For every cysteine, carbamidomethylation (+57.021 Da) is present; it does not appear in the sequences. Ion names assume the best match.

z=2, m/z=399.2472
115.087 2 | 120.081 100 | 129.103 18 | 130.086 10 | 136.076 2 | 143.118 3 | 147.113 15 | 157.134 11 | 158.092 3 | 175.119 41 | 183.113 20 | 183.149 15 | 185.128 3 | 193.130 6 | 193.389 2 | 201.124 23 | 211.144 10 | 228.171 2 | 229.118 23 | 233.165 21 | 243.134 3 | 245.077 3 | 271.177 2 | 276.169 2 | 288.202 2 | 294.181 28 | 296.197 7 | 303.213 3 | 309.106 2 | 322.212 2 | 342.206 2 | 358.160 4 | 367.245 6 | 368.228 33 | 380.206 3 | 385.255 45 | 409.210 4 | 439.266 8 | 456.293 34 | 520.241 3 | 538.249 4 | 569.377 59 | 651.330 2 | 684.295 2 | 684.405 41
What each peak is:
y1 175.119
y2 288.202
y3 385.255
y4 456.293
y5 569.377
y6 684.405
b2 229.118
b3 342.206
y1-NH3 158.092
y2-NH3 271.177
y3-H2O 367.245
y3-NH3 368.228
y4-NH3 439.266
a2 201.124
int LA-CO 157.134
int PI-CO 183.149
int LA 185.128
int PI 211.144
Match: LDLAPIR
Certainty: 99%
Protein: N-acetyltransferase complex ARD1 subunit (NCU08944, V5IM13); Organism: Neurospora crassa; Measured neutral mass: 796.480 Da; Order not shown by the fragments: none

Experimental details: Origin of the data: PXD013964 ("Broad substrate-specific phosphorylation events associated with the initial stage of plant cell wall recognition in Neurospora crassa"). Sample species: Neurospora crassa. Experimental condition: strain: FGSC 2489; genotype: wild type; medium: Vogel's salts, pre-grown on 2% sucrose; treatment: D-galacturonic acid + L-rhamnose; dose: 1 mM each; time: 2 minute. Proteolytic enzyme: trypsin. Tandem mass spectra were obtained on Q Exactive.